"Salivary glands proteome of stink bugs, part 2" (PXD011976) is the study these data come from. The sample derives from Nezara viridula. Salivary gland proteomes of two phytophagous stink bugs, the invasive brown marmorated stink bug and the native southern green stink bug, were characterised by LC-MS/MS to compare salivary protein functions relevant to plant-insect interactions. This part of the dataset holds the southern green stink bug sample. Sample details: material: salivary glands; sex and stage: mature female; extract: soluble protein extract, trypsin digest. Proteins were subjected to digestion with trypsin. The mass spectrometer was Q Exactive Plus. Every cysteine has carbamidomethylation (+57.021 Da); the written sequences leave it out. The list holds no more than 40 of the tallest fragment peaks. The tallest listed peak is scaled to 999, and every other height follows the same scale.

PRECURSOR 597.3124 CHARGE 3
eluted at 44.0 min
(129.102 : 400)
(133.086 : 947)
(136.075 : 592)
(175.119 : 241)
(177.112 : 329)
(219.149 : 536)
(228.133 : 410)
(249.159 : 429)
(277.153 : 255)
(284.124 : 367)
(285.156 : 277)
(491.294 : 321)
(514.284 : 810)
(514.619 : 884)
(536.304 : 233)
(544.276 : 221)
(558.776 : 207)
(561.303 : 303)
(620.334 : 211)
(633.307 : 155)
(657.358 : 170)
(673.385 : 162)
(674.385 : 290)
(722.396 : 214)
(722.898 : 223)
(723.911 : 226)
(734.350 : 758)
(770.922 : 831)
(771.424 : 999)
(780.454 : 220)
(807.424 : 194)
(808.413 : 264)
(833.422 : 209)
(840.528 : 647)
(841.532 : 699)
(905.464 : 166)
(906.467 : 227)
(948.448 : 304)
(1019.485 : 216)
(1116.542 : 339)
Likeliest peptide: LYIGNLPADVTEDELK
Estimated confidence: 99%
Close rivals: none
Modified residues: none; Chemical formula: C80H128N18O28; Theoretical neutral mass: 1788.9145 Da; Precursor error: +0.5 ppm; Intensity explained: 35%; Backbone bonds with an ion: 8 of 15; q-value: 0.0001; Protein: RRM domain-containing protein (NEZAVI_LOCUS10099, A0A9P0MSG6); Organism: Nezara viridula; Precursor neutral mass: 1788.915 Da
Fragment ions:
129.10 → y1-H2O
136.08 → Y immonium
249.16 → a2
277.15 → b2
284.12 → int. PAD
285.16 → int. IGN
544.28 → b5-NH3
558.78 → y10 2+
561.30 → b5
633.31 → y5
657.36 → b6-NH3
674.39 → b6
734.35 → y6
833.42 → y7
948.45 → y8
1019.49 → y9
1116.54 → y10